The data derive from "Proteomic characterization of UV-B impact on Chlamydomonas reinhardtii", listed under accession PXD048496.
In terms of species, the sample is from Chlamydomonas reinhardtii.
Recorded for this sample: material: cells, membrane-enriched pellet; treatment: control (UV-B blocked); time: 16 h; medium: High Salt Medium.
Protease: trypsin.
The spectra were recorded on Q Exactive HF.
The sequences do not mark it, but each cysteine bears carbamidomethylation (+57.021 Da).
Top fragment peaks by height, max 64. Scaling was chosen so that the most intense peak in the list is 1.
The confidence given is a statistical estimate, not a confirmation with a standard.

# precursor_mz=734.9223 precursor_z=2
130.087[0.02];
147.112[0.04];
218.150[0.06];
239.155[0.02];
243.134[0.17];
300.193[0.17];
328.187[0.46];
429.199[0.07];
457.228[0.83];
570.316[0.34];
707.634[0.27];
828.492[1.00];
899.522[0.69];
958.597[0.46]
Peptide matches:
- [+27.9949]-SVLELAGVQNVLAK - 40%
- anything else - 60%
Precursor neutral mass: 1467.830 Da
Identified fragments: y1-NH3 (130.087), y1 (147.112), y2 (218.150), int(LE) (243.134), a3 (300.193), b3 (328.187), b4 (457.228), b5 (570.316), y8 (828.492), y9 (899.522)